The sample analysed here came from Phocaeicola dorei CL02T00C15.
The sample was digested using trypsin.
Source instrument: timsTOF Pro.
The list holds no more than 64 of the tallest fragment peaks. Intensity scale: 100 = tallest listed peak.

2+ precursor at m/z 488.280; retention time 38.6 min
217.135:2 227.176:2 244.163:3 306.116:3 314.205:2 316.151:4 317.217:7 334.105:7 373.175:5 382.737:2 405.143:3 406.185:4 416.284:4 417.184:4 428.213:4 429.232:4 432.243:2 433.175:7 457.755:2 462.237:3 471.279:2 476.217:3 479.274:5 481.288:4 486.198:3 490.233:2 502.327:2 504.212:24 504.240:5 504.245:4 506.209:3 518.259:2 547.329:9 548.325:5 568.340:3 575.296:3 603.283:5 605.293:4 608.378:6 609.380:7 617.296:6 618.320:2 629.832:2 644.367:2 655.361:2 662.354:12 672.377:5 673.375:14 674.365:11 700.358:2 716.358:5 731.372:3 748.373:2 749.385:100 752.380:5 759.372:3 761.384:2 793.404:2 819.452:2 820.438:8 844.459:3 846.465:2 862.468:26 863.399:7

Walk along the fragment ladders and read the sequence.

Precursor neutral mass is 974.545 Da (m/z 488.280, charge state 2+).

The y series goes from the C-terminus, and its starting value is water plus a proton (19.018):
y? 317.217: +298.199 = a gap, not read here
y? 416.284: +99.067 = V
y? 547.329: +131.045 = M
y? 662.354: +115.025 = D
y? 749.385: +87.031 = S
y? 862.468: +113.083 = L/I
Remainder from the last y ion to MH+: 113.08 = L/I

b ions in order from the N-terminus, measured from a proton (1.007):
b2 227.176: +226.169 = a gap consistent with L/I + L/I
b3 314.205: +87.029 = S
b4 429.232: +115.027 = D

These singly charged ions give only part of the sequence: LLSDMV<298.199>. L = Leu or Ile.

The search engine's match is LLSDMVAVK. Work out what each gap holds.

Gap 298.199 -> AVK (298.200)
Calculated mass 974.547 Da; observed 974.545 Da.

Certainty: 99%
Explained peaks:
y3: 317.217
y4: 416.284
y5: 547.329
y6: 662.354
y7: 749.385
y8: 862.468
b2: 227.176
b3: 314.205
b4: 429.232
y7-H2O: 731.372
y8-H2O: 844.459
p-H2O++: 479.274
internal LSD: 316.151
internal SDM: 334.105
internal SDMV: 433.175